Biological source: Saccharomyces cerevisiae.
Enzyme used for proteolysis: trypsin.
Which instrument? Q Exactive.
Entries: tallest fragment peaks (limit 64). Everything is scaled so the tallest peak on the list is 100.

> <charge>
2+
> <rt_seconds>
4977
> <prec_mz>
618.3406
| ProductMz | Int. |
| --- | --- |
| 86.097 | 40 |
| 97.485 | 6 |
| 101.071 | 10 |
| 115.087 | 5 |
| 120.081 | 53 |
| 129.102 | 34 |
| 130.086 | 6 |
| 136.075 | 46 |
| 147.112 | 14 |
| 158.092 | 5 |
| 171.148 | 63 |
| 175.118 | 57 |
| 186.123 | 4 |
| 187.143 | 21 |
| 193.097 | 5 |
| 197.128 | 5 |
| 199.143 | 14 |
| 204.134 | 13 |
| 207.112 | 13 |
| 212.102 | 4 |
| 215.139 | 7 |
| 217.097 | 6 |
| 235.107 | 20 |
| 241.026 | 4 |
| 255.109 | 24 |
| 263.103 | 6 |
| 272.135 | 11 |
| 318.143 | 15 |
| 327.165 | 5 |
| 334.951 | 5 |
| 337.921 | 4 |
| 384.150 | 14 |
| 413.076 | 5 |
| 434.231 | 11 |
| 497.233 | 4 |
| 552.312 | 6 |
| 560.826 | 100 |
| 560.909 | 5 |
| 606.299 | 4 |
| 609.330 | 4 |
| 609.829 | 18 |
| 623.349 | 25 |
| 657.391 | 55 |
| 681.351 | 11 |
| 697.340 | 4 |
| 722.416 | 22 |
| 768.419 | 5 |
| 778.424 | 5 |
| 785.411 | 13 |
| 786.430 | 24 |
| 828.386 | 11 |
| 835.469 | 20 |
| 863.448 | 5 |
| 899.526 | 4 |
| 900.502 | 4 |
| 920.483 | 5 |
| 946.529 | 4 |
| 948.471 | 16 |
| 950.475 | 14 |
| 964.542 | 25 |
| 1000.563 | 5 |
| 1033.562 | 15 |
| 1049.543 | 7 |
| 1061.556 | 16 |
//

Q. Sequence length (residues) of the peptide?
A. Its length is 10 residues.

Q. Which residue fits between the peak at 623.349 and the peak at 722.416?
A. A gap of 99.067 fits valine (V), residue mass 99.068.

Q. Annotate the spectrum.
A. 175.12 (y(1)); 552.31 (y(4)); 623.35 (y(5)); 722.42 (y(6)); 964.54 (y(8)); 560.83 (y(9)++); 272.14 (b(2)); 785.41 (b(7)); 948.47 (b(8)); 1061.56 (b(9)); 158.09 (y(1)-NH3); 946.53 (y(8)-H2O); 255.11 (b(2)-NH3); 384.15 (b(3)-NH3); 497.23 (b(4)-NH3); 920.48 (a(8)); 1033.56 (a(9)); 609.33 (parent-H2O++); 609.83 (parent-NH3++); 86.10 (immonium L/I); 136.08 (immonium Y)

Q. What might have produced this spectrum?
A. {"DREIVATYLR": "near certain"}

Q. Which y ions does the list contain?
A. y1, y4, y5, y6, y8 and y9.

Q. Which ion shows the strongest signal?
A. m/z 560.826, ion y(9)++, the last 9 residues (REIVATYLR), charge 2+.

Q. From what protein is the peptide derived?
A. Alanine/arginine aminopeptidase (AAP1, P37898), residues 841 to 850.

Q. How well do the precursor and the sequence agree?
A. The calculated m/z comes out at 618.3408, for an error of -0.3 ppm.